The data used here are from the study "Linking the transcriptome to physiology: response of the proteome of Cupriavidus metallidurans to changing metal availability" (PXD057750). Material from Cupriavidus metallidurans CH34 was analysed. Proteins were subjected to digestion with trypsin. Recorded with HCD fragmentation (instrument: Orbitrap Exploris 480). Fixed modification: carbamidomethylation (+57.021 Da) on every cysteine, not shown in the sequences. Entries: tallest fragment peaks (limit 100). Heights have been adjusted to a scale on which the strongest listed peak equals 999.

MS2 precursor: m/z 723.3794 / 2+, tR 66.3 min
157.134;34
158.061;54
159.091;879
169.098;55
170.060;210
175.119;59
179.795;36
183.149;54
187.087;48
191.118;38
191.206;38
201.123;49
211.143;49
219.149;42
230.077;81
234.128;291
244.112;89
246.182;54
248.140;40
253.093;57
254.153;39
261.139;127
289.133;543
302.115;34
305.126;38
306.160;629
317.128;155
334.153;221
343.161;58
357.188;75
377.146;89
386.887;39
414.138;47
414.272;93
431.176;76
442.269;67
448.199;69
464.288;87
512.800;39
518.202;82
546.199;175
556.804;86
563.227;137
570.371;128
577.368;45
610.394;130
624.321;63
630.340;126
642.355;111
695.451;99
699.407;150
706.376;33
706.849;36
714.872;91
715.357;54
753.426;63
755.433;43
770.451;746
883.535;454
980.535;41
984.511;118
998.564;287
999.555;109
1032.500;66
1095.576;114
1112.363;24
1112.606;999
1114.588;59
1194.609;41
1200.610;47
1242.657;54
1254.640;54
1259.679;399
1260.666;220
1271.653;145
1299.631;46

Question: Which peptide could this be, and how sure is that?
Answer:
- WFNDIAERPAVK (confidence 99%)

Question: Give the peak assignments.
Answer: 246.18 [y2+]; 414.27 [y4+]; 570.37 [y5+]; 699.41 [y6+]; 770.45 [y7+]; 883.54 [y8+]; 442.27 [y8++]; 998.56 [y9+]; 1112.61 [y10+]; 556.80 [y10++]; 1259.68 [y11+]; 630.34 [y11++]; 334.15 [b2+]; 448.20 [b3+]; 563.23 [b4+]; 1032.50 [b8+]; 1299.63 [b11+]; 753.43 [y7-NH3+]; 980.54 [y9-H2O+]; 1095.58 [y10-NH3+]; 1242.66 [y11-NH3+]; 431.18 [b3-NH3+]; 546.20 [b4-NH3+]; 306.16 [a2+]; 1271.65 [a11+]; 714.87 [precursor-NH3++]; 169.10 [internal PA]; 230.08 [internal ND]; 343.16 [internal NDI]; 357.19 [internal AER]; 377.15 [internal FND]; 159.09 [immonium W]

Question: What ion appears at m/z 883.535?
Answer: Assignment for m/z 883.535: y8+, i.e. the last 8 residues (IAERPAVK), charge 1+.

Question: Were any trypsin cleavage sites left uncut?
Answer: No, none.

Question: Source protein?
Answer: Glutathione S-transferase (gstI, Q1LPS3), residues 188 to 199.